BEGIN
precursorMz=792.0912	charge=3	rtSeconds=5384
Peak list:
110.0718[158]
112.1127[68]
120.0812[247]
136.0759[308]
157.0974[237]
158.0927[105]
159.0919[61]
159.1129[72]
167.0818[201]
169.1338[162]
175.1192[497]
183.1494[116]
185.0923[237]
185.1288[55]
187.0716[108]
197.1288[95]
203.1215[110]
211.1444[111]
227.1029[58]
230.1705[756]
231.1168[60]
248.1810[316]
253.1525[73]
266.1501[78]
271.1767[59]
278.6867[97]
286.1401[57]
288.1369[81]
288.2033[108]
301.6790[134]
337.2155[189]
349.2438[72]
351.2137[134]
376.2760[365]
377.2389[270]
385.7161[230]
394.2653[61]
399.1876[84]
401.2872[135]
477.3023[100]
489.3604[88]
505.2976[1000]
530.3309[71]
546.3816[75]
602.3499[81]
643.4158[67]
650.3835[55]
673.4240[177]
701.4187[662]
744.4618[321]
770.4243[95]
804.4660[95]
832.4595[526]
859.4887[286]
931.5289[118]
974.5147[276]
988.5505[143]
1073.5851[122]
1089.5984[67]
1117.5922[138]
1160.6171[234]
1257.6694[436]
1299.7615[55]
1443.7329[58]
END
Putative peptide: [TMT6plex]-FQPVMVGEPSVDDTIEILR
Estimated confidence: 0.99
PTMs: a TMT 6/10/11-plex tag on the N-terminus | Formula: C103[13C]4H173N24[15N]O33S | Calculated mass: 2373.2453 Da | Intensity explained: 74%
Peak identities:
b2 505.30
whole tag 230.17
b4 701.42
b5 832.46
y1 175.12
y11 1257.67
y6 744.46
y7 859.49
y8 974.51
b1 377.24
imm F 120.08
int PS 185.09
int VG 157.10
y10 1160.62
int PS-H2O 167.08
a4 673.42
int PV-CO 169.13
b7 988.55
b8 1117.59
y3 401.29
y9 1073.59
b6 931.53
int VM-CO 203.12
int GE 187.07
y2 288.20
y1-NH3 158.09
a2 477.30
int PV 197.13
a5 804.47
int PSVD 399.19
int MVG 288.14
b3 602.35
a1 349.24
y4 530.33
y5 643.42
a8 1089.60
int VM 231.12
y2-NH3 271.18
y13 1443.73
int EP 227.10
int VGE 286.14

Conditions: Sample: Synechococcus elongatus PCC 7942 = FACHB-805. The sample: strain: PCC 7942. The sample was digested using trypsin. The data come from Q Exactive HF.